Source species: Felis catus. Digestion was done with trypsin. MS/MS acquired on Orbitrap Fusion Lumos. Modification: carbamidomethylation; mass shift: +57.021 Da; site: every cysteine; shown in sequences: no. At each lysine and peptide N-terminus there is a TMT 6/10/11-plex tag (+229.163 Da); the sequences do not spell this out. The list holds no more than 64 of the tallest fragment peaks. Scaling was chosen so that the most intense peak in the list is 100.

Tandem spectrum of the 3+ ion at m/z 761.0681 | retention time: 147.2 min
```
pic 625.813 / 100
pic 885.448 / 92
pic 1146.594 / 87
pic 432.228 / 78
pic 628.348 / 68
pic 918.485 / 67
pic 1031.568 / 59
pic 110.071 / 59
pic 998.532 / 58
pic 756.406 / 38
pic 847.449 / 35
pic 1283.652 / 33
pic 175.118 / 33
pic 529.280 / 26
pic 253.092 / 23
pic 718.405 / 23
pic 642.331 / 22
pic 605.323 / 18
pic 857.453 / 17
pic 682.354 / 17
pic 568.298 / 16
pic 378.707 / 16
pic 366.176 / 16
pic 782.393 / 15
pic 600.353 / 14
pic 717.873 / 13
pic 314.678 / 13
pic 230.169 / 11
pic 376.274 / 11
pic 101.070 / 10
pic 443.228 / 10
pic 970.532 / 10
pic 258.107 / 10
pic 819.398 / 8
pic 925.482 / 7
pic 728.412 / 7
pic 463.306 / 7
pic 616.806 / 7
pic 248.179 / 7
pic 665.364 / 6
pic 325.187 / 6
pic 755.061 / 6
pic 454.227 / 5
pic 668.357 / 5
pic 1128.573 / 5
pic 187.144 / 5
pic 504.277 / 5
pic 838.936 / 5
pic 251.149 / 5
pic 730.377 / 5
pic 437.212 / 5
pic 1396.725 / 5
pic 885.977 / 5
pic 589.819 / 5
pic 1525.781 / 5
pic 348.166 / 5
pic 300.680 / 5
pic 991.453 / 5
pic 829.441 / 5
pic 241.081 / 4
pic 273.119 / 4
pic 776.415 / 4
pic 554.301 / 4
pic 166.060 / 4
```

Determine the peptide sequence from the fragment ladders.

A neutral mass of 2280.182 Da follows from the precursor at m/z 761.0681 with charge 3+.

The y ions, taken from the C-terminus, build up from water plus a proton (19.018):
y1 175.118: +156.100 = R
y ion 504.277: +329.159 = an unresolved gap
y ion 605.323: +101.046 = T
y ion 718.405: +113.082 = L/I
y ion 847.449: +129.044 = E
y ion 918.485: +71.036 = A
y ion 1031.568: +113.083 = L/I
y ion 1146.594: +115.026 = D
y ion 1283.652: +137.058 = H
y ion 1525.781: +242.129 = a mass that would fit E + L/I
The gap from the last y ion to the whole peptide (MH+) is 755.41, which corresponds to an unresolved gap

b ions, from the N-terminus, starting at a proton (1.007):
b2 432.228: +431.221 = a mass that would fit A + M, or D + S, after taking off the terminal +229.16
b3 529.280: +97.052 = P
b4 628.348: +99.068 = V
b5 756.406: +128.058 = Q
b6 885.448: +129.042 = E
b7 998.532: +113.084 = L/I

Together the steps give [gap 431.221]PVQELHDLAELT[gap 329.159]R, with each open stretch written as its mass. Mass does not tell L from I, so L stands for either.

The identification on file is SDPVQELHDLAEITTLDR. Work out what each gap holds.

(+229.16)-SD accounts for the 431.221 gap (calc. 431.222).
TLD accounts for the 329.159 gap (calc. 329.159).
The whole peptide comes to 2280.180 Da, against 2280.182 measured.

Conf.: 99%
Assigned peaks: {"101.070": "imm. Q", "110.071": "imm. H", "175.118": "y1", "230.169": "intact tag", "251.149": "internal-LH", "253.092": "internal-HD", "258.107": "internal-QE", "273.119": "y2-NH3", "325.187": "internal-PVQ", "366.176": "internal-LHD", "432.228": "b2", "437.212": "internal-HDLA", "454.227": "internal-PVQE", "504.277": "y4", "529.280": "b3", "568.298": "b8++", "600.353": "a4", "605.323": "y5", "616.806": "b9-H2O++", "625.813": "b9++", "628.348": "b4", "642.331": "y11++", "682.354": "b10++", "717.873": "b11++", "718.405": "y6", "728.412": "a5", "755.061": "precursor-H2O+++", "756.406": "b5", "782.393": "b12++", "829.441": "y7-H2O", "838.936": "b13++", "847.449": "y7", "857.453": "a6", "885.448": "b6", "918.485": "y8", "925.482": "y16++", "970.532": "a7", "998.532": "b7", "1031.568": "y9", "1146.594": "y10", "1283.652": "y11", "1525.781": "y13"}